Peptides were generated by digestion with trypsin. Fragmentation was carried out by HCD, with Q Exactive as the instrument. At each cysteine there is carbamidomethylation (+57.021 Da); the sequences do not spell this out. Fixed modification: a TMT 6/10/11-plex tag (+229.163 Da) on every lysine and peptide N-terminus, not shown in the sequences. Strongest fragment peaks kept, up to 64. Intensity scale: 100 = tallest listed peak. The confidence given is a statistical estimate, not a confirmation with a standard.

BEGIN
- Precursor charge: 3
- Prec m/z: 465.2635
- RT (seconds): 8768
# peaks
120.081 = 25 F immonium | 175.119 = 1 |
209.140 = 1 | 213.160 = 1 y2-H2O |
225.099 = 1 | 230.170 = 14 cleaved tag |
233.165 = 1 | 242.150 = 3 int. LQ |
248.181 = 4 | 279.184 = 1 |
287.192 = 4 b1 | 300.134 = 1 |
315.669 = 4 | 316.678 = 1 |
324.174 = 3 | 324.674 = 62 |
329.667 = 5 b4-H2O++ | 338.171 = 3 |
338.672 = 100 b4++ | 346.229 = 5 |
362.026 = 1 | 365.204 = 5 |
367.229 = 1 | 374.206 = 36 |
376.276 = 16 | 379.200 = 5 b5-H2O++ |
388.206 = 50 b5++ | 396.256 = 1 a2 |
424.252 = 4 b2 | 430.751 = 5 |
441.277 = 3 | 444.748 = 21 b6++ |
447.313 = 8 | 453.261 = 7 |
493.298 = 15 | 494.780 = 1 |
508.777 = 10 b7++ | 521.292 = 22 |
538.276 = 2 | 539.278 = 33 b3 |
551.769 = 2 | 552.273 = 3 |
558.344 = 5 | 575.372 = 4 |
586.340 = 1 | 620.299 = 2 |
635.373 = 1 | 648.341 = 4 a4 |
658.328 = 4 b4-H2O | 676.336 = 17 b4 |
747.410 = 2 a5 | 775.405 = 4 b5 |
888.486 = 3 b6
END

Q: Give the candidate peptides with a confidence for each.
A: GHDHVLQFLV [99%]

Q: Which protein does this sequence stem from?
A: Periplakin (PPL, O60437), residues 738 to 747.

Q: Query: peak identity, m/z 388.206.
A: Identity of m/z 388.206: b5++ - the first 5 residues (GHDHV), charge 2+.

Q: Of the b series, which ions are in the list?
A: b1, b2, b3, b4, b5, b6 and b7.